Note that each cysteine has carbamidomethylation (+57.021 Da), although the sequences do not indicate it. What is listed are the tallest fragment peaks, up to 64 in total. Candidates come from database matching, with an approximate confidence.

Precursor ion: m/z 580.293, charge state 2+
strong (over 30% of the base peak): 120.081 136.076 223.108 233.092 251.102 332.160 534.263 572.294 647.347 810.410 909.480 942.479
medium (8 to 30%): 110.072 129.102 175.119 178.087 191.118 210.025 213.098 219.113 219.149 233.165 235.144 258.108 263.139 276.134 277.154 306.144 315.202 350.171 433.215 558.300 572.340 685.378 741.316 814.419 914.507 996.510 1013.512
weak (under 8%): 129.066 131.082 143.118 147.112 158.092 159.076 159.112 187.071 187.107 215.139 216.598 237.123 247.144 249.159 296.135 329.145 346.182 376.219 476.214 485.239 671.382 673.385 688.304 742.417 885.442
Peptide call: YSVYLTSNGR, probability 99%
Molecular formula: C51H78N14O17 | Explained intensity: 54% | Cleavages seen: 8 of 9 | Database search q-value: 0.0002 | Protein: Aspartate aminotransferase (A0A0F7SKG2) | Position in protein: 375-384 | Neutral mass: 1158.571 Da | Stretches of unproven order: N8-G9
Marked peaks:
| m/z | ion |
|---|---|
| 136.076 | imm(Y) |
| 158.092 | y1-NH3 |
| 159.112 | int(SV-CO) |
| 175.119 | y1 |
| 187.107 | int(SV) |
| 215.139 | int(LT) |
| 223.108 | a2 |
| 233.092 | b2-H2O |
| 235.144 | int(VY-CO) |
| 249.159 | int(YL-CO) |
| 251.102 | b2 |
| 263.139 | int(VY) |
| 277.154 | int(YL) |
| 332.160 | b3-H2O |
| 346.182 | y3 |
| 350.171 | b3 |
| 433.215 | y4 |
| 534.263 | y5 |
| 647.347 | y6 |
| 810.410 | y7 |
| 909.480 | y8 |
| 996.510 | y9 |

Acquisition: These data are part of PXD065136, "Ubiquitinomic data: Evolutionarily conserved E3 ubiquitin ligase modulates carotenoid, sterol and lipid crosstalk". organism=Phaffia rhodozyma. Conditions of this sample: strain: CBS 6938; genotype: wild type; material: cells; time: 12 h culture; extract: K-ε-GG ubiquitin remnant peptide enrichment. The sample was digested using trypsin. Run on Q Exactive HF-X, fragmented with HCD.